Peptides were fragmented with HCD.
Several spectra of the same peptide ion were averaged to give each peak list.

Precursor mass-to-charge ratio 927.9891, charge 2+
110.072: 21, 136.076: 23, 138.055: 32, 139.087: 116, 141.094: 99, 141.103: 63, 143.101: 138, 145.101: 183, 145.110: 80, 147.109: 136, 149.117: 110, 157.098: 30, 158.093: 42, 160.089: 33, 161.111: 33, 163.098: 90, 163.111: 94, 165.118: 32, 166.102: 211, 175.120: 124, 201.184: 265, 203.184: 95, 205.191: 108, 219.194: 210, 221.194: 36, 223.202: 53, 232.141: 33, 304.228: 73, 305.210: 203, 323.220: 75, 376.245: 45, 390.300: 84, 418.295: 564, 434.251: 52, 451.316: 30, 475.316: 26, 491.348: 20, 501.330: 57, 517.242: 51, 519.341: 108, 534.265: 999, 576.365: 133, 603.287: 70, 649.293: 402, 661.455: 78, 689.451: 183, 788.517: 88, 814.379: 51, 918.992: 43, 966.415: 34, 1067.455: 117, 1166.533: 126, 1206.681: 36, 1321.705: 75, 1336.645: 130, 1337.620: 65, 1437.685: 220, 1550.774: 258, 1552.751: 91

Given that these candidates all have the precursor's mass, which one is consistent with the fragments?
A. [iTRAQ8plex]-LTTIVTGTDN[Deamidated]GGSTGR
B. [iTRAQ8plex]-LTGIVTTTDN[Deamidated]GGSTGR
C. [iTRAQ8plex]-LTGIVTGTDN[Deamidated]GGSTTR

Final answer: B, [iTRAQ8plex]-LTGIVTTTDN[Deamidated]GGSTGR.

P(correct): 0.99
Fragment ions: y1-NH3 (158.093), y1 (175.120), y2 (232.141), cleaved tag (305.210), a1 (390.300), b1 (418.295), a2 (491.348), b2-H2O (501.330), y6-NH3 (517.242), b2 (519.341), y6 (534.265), b3 (576.365), y7 (649.293), a4 (661.455), b4 (689.451), b5 (788.517), prec-H2O++ (918.992), y10 (966.415), y11 (1067.455), y12 (1166.533), b9 (1206.681), b10 (1321.705), y14 (1336.645), y15 (1437.685)